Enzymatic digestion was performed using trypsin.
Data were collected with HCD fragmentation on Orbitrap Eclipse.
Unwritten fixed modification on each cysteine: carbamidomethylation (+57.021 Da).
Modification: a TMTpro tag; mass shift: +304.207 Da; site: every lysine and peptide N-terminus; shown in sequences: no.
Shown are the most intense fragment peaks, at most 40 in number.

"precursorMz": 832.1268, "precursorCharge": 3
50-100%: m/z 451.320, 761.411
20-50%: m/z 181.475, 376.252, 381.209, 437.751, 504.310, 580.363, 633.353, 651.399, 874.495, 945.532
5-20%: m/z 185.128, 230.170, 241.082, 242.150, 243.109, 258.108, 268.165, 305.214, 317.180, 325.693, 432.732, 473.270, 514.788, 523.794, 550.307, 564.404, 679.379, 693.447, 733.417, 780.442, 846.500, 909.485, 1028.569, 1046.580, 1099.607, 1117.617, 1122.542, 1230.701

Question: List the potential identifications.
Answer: AQEQLATALQNLEEAEK 99%

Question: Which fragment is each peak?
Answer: 761.411 (b4), 451.320 (y1), 504.310 (b2), 874.495 (b5), 633.353 (b3), 945.532 (b6), 651.399 (y3), 580.363 (y2), 376.252 (b1), 909.485 (y5), 780.442 (y4), 1046.580 (b7), 305.214 (whole tag), 185.128 (int LA), 1028.569 (b7-H2O), 1117.617 (b8), 1099.607 (b8-H2O), 242.150 (int QL), 243.109 (int QN), 1230.701 (b9), 846.500 (a5), 733.417 (a4), 258.108 (int QE)

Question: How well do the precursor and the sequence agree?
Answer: Calculation gives m/z 832.1263, hence an error of +0.6 ppm.

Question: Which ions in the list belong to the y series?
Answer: y1, y2, y3, y4 and y5.

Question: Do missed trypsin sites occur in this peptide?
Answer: None present.